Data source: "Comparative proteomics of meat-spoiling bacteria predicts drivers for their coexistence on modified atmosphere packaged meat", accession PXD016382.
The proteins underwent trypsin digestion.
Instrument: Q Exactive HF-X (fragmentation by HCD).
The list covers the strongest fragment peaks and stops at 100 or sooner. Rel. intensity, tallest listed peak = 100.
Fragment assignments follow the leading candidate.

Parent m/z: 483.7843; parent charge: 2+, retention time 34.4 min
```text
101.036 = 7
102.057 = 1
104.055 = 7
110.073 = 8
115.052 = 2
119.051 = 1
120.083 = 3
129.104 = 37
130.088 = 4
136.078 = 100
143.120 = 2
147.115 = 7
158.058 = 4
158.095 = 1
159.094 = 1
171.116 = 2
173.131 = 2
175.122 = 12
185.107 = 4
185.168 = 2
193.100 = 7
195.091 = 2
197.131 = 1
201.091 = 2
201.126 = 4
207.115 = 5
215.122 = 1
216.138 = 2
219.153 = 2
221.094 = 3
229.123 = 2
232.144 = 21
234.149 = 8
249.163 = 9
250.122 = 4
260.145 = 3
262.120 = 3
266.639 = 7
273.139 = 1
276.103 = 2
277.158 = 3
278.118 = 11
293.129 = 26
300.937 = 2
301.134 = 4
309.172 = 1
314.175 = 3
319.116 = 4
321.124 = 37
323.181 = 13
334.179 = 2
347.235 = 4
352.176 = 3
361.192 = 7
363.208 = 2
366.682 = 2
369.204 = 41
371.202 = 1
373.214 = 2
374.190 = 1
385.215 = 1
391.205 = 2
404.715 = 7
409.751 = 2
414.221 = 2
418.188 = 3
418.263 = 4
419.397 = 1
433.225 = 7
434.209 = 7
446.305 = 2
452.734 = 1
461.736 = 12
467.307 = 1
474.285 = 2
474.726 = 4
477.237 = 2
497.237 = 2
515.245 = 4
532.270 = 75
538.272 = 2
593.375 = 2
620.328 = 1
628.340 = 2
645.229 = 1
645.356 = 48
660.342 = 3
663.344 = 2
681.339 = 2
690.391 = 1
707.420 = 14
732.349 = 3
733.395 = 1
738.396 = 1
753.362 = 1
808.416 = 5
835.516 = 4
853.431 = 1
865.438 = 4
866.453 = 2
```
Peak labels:
147.115 y1
234.149 y2
347.235 y3
446.305 y4
593.375 y5
707.420 y6
835.516 y7
418.263 y7^2
260.145 b2
374.190 b3
620.328 b5
129.104 y1-18
130.088 y1-17
216.138 y2-18
690.391 y6-17
409.751 y7-17^2
104.055 imm. M
120.083 imm. F
Top hit: MKNFVISK
Reliability: 0.90
PTMs: none; Molecular formula: C44H75N11O11S; Share of listed intensity explained: 15%; Protein match: Aminotransferase (aspB, A0A1D2K806); Protein positions: 387-394; Taxon: Brochothrix thermosphacta; Neutral mass: 965.554 Da; Order taken from the database: none